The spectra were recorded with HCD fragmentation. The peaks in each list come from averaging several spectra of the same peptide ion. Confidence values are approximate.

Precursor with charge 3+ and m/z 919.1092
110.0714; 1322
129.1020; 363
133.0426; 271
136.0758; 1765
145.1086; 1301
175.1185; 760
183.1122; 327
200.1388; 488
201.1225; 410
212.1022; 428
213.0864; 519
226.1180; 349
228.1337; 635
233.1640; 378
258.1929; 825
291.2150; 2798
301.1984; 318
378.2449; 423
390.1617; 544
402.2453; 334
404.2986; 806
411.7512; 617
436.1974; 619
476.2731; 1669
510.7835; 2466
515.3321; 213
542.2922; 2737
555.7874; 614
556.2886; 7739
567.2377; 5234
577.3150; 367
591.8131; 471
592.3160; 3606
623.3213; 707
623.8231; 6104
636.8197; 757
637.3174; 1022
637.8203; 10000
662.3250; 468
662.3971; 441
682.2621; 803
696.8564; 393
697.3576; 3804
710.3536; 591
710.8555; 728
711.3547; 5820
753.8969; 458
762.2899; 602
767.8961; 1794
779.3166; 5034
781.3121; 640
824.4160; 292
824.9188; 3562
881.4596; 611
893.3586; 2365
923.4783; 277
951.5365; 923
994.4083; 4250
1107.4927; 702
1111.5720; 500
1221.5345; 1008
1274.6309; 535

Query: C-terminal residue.
Arginine [R].

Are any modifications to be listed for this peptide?
Yes: an iTRAQ 4-plex tag on the N-terminus, an iTRAQ 4-plex tag on K3, carbamidomethylation on C6 and carbamidomethylation on C17.

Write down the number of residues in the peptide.
Number of residues: 19.

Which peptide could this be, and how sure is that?
[iTRAQ4plex]-LYK[iTRAQ4plex]EEC[Carbamidomethyl]YFINITNPDMC[Carbamidomethyl]TR
Confidence: very high
Competing matches: none in contention

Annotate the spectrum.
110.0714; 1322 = ?
129.1020; 363 = ?
133.0426; 271 = imm(C(cam))
136.0758; 1765 = imm(Y)
145.1086; 1301 = tag ion
175.1185; 760 = y(1)
183.1122; 327 = ?
200.1388; 488 = internal IN-CO
201.1225; 410 = ?
212.1022; 428 = internal NP
213.0864; 519 = internal PD
226.1180; 349 = ?
228.1337; 635 = internal IN
233.1640; 378 = ?
258.1929; 825 = b(1)
291.2150; 2798 = ?
301.1984; 318 = ?
378.2449; 423 = ?
390.1617; 544 = y(6) 2+
402.2453; 334 = internal K[iTRAQ4plex]E
404.2986; 806 = ?
411.7512; 617 = b(4) 2+
436.1974; 619 = y(3)
476.2731; 1669 = b(5) 2+
510.7835; 2466 = ?
515.3321; 213 = ?
542.2922; 2737 = ?
555.7874; 614 = ?
556.2886; 7739 = b(6) 2+
567.2377; 5234 = y(4)
577.3150; 367 = ?
591.8131; 471 = ?
592.3160; 3606 = ?
623.3213; 707 = ?
623.8231; 6104 = ?
636.8197; 757 = ?
637.3174; 1022 = ?
637.8203; 10000 = b(7) 2+
662.3250; 468 = ?
662.3971; 441 = ?
682.2621; 803 = y(5)
696.8564; 393 = ?
697.3576; 3804 = ?
710.3536; 591 = ?
710.8555; 728 = ?
711.3547; 5820 = b(8) 2+
753.8969; 458 = ?
762.2899; 602 = y(6)-NH3
767.8961; 1794 = b(9) 2+
779.3166; 5034 = y(6)
781.3121; 640 = ?
824.4160; 292 = ?
824.9188; 3562 = b(10) 2+
881.4596; 611 = b(11) 2+
893.3586; 2365 = y(7)
923.4783; 277 = b(12)-NH3 2+
951.5365; 923 = b(5)
994.4083; 4250 = y(8)
1107.4927; 702 = y(9)
1111.5720; 500 = b(6)
1221.5345; 1008 = y(10)
1274.6309; 535 = b(7)

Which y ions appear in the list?
y1, y3, y4, y5, y6, y7, y8, y9 and y10.